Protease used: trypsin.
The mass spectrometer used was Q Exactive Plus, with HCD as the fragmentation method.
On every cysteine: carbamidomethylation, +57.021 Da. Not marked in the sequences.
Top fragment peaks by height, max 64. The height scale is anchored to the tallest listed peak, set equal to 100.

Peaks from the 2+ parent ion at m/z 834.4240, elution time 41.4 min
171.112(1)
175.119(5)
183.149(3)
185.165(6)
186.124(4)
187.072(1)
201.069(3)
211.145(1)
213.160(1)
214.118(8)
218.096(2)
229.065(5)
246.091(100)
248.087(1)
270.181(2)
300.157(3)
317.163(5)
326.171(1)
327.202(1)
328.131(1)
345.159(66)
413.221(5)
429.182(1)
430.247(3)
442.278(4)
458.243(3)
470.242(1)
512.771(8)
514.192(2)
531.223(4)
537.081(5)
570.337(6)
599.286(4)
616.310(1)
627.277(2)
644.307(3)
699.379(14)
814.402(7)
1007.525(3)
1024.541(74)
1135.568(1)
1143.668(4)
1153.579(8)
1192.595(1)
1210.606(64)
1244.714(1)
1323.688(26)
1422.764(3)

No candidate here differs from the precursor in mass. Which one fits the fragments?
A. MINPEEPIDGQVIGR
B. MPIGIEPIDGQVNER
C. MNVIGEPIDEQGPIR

Choice C (MNVIGEPIDEQGPIR). b and y ion matches: 1 for A, 1 for B and 15 for C.

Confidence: 99%
Marked peaks: 175.119 y1, 442.278 y4, 570.337 y5, 699.379 y6, 814.402 y7, 1024.541 y9, 512.771 y9^2, 1153.579 y10, 1210.606 y11, 1323.688 y12, 1422.764 y13, 246.091 b2, 345.159 b3, 458.243 b4, 644.307 b6, 1007.525 y9-NH3, 1135.568 y10-H2O, 1192.595 y11-H2O, 229.065 b2-NH3, 328.131 b3-NH3, 627.277 b6-NH3, 218.096 a2, 317.163 a3, 430.247 a4, 616.310 a6, 171.112 internal IG, 183.149 internal PI-CO, 185.165 internal VI-CO, 186.124 internal NV-CO, 187.072 internal GE, 211.145 internal PI, 213.160 internal VI, 214.118 internal NV, 270.181 internal VIG, 300.157 internal IGE, 326.171 internal PID, 327.202 internal NVI